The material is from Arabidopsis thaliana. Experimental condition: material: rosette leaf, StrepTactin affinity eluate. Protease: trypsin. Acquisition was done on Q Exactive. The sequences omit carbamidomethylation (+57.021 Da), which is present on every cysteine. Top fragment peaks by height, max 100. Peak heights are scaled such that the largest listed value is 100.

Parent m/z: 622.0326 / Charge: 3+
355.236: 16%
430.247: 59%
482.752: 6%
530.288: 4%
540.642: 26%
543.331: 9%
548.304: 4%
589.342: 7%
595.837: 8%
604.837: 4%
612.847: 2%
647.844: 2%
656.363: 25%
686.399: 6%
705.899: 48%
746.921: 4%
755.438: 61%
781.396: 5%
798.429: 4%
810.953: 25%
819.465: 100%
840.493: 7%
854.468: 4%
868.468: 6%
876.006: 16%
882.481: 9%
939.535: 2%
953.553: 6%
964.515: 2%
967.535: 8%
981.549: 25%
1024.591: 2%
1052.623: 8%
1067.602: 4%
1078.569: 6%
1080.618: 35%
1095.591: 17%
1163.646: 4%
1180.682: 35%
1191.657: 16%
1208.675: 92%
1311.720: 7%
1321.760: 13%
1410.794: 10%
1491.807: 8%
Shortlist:
#1 IIQVVSNRNPSLLPWK (almost certain)
Formula: C86H142N24O22
Calculated mass: 1863.0731 Da
Error: +1.6 ppm
Explained intensity: 73%
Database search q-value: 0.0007
Observed mass: 1863.076 Da
Order not shown by the fragments: N7-N9, P10-S11, P14-K16
What each peak is: 819.465 y14²⁺, 1208.675 b11, 755.438 y13²⁺, 430.247 y3, 705.899 y12²⁺, 1180.682 a11, 810.953 y14-NH3²⁺, 656.363 y11²⁺, 876.006 y15²⁺, 355.236 b3, 1191.657 b11-NH3, 1321.760 b12, 1410.794 y12, 543.331 y4, 595.837 b11-H2O²⁺, 840.493 y7, 1311.720 y11, 604.837 b11²⁺, 746.921 y13-NH3²⁺, 647.844 y11-NH3²⁺, 1024.591 b9, 612.847 y10²⁺